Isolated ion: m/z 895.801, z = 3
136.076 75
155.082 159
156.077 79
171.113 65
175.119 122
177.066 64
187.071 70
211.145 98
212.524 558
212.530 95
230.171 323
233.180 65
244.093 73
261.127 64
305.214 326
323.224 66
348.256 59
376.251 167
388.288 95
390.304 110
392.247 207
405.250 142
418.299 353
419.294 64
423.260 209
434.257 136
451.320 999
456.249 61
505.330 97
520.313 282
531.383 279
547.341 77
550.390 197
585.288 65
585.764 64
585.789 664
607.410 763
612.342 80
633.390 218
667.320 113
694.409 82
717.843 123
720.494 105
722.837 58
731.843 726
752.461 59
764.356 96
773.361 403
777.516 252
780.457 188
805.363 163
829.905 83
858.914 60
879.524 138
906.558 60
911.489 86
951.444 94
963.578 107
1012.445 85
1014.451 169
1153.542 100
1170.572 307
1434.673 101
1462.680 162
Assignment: [TMTpro]-RTGYESGDYEM[Oxidation]LGEGLGVK[TMTpro] (probable, 90%)
Formula: C104[13C]14H187N25[15N]4O39S; Theoretical neutral mass: 2684.3613 Da; Intensity explained: 49%; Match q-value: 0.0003; Protein match: Dynactin subunit 2 (Dctn2, Q6AYH5); Measured neutral mass: 2684.381 Da
Identified fragments: 136.076 [imm(Y)]; 171.113 [int. LG]; 187.071 [int. GE]; 244.093 [int. GEG]; 261.127 [int. M[Oxidation]L]; 305.214 [cleaved tag]; 451.320 [y(1)]; 456.249 [b(5)^2+]; 550.390 [y(2)]; 585.789 [b(8)^2+]; 607.410 [y(3)]; 667.320 [b(9)^2+]; 720.494 [y(4)]; 722.837 [b(10)-18^2+]; 731.843 [b(10)^2+]; 777.516 [y(5)]; 805.363 [b(11)^2+]; 906.558 [y(6)]; 911.489 [b(5)]; 963.578 [y(7)]; 1153.542 [b(8)-17]; 1170.572 [b(8)]; 1434.673 [a(10)]; 1462.680 [b(10)]

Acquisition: The sample derives from Rattus norvegicus. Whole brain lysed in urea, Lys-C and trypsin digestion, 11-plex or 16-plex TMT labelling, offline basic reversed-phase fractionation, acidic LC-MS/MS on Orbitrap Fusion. Experimental condition: material: whole brain. The protein sample was treated with trypsin for digestion. Instrument = Orbitrap Fusion; fragmentation = HCD.